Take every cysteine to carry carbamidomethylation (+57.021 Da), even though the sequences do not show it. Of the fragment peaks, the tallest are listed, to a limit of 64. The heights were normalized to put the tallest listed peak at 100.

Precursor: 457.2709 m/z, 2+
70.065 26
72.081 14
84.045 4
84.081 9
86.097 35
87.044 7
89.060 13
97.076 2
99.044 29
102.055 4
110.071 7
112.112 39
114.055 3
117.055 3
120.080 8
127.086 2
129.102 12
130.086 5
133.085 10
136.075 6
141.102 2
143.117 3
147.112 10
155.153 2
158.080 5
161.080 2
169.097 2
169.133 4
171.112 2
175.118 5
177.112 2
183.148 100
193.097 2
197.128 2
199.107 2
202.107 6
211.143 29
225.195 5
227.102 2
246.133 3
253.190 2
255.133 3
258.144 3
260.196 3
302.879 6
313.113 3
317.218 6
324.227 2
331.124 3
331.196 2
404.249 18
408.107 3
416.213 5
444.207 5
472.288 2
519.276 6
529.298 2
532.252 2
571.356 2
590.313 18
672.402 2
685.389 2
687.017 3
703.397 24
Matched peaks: 147.112 y(1); 260.196 y(2); 317.218 y(3); 404.249 y(4); 519.276 y(5); 590.313 y(6); 703.397 y(7); 211.143 b(2); 324.227 b(3); 129.102 y(1)-H2O; 130.086 y(1)-NH3; 685.389 y(7)-H2O; 70.065 a(1); 183.148 a(2); 143.117 int(GL-CO); 171.112 int(GL); 258.144 int(SGL); 331.124 int(ADSG); 84.081 K-NH3 immonium; 86.097 L/I immonium
Proposed sequence: (+26)-ALIADSGLK
Reliability: fairly high
Calculated mass: 912.5280 Da
Error: -0.9 ppm
Bonds covered: 7 of 8
Protein match: Succinate--CoA ligase [ADP-forming] subunit beta, mitochondrial (Sucla2, Q9Z2I9)
Observed mass: 912.527 Da

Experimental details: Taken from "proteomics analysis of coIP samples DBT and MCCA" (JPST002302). The sample was taken from Mus musculus. The sample: genotype: wild type; treatment: anti-MCCA antibody pull-down. Proteins were proteolysed with trypsin. Instrument used: Q Exactive. Fragmentation used: HCD.